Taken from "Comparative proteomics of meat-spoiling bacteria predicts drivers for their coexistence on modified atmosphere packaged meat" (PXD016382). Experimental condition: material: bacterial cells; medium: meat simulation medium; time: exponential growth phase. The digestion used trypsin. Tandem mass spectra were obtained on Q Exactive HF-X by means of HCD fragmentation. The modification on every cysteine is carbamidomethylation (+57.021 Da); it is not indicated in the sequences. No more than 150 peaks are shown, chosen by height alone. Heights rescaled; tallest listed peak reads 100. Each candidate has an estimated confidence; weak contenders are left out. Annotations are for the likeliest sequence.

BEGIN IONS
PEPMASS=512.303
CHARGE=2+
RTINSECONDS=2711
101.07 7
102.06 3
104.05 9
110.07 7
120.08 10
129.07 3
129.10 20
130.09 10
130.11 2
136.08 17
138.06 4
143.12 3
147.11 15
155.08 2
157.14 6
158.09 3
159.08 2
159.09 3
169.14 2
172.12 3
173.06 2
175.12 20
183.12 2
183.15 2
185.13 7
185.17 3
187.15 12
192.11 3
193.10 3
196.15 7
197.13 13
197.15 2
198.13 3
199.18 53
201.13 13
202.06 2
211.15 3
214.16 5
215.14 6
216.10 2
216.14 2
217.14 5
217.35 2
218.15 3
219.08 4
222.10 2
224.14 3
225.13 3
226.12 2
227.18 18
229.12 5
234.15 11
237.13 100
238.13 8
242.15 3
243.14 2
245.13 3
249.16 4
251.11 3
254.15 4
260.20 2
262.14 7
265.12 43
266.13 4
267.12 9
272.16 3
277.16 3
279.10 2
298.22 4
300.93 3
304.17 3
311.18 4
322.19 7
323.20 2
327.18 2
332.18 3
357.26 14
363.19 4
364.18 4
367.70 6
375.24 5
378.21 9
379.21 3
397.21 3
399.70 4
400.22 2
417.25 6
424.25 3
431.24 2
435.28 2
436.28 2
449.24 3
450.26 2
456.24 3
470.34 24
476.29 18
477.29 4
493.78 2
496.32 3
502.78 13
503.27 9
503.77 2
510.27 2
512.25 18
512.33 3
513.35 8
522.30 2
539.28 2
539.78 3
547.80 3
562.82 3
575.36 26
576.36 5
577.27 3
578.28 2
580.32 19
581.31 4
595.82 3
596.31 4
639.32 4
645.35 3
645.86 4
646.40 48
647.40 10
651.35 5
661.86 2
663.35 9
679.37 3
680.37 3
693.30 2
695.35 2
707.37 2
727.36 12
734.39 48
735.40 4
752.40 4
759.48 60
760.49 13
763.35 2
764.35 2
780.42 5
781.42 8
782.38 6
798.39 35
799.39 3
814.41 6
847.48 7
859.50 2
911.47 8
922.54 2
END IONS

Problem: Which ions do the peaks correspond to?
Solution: 175.12: y1 +R | 375.24: y3 +LS | 476.29: y4 +T | 575.36: y5 +V | 646.40: y6 +A | 759.48: y7 +L | 922.54: y8 +Y | 265.12: b2 +TY | 378.21: b3 +L | 158.09: y1-NH3 | 245.13: y2-NH3 | 431.24: b4-H2O | 237.13: a2 | 254.15: int. AVT-H2O | 272.16: int. AVT | 136.08: immonium Y | 238.13: a2 isotope | 266.13: b2 isotope | 379.21: b3 isotope | 477.29: y4 isotope | 576.36: y5 isotope | 647.40: y6 isotope | 760.49: y7 isotope

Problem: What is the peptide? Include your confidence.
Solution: TYLAVTLSR, 0.99
Further peaks fit a co-eluting peptide: LLAM[Oxidation]YLER/2 at m/z 512.79, with 227.18: b2 | 298.22: b3 | 304.17: y2 | 417.25: y3 | 580.32: y4 | 727.36: y5 | 798.39: y6 | 911.47: y7